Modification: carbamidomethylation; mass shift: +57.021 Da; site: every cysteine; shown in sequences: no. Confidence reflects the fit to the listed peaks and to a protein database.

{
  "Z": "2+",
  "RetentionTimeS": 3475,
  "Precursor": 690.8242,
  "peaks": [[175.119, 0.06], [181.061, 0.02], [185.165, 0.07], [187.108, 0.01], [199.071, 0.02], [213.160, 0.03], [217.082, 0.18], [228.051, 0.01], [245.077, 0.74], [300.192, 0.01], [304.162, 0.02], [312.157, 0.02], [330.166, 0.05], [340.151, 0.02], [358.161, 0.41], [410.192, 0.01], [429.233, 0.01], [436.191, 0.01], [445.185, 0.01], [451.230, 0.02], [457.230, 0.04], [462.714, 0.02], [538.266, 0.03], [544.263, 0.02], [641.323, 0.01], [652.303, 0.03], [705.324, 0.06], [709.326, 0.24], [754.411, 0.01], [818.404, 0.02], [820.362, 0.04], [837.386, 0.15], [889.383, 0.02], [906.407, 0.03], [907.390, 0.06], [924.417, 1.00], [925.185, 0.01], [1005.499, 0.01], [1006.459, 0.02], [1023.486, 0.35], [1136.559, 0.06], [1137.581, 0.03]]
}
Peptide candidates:
1. DELVSQGNSFER, 99%
Molecular formula: C57H89N17O23; Mass error: +1.5 ppm; Explained intensity: 93%; Bond coverage: 10 of 11; Protein: Hemerythrin-like domain-containing protein (RvY_05640-1, A0A1D1UVQ9); Organism: Ramazzottius varieornatus; Stretches of unproven order: D1-E2
Fragment assignments: 924.417 y8 | 245.077 b2 | 358.161 b3 | 1023.486 y9 | 709.326 y6 | 217.082 a2 | 837.386 y7 | 185.165 int(LV-CO) | 907.390 y8-NH3 | 1136.559 y10 | 175.119 y1 | 330.166 a3 | 457.230 b4 | 820.362 y7-NH3 | 906.407 y8-H2O | 538.266 y4 | 652.303 y5 | 213.160 int(LV) | 1006.459 y9-NH3 | 451.230 y3 | 304.162 y2 | 340.151 b3-H2O | 462.714 y8++ | 544.263 b5 | 300.192 int(LVS) | 429.233 a4 | 187.108 int(VS) | 410.192 y7-H2O++

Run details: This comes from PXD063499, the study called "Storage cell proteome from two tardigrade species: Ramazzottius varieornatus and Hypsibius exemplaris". Species listed for the study: Ramazzottius varieornatus and Hypsibius exemplaris. The sample: material: storage cells; treatment: starved 48 h. Protease used: trypsin. Mass spectrometer: Orbitrap Exploris 480. Fragmentation method: HCD.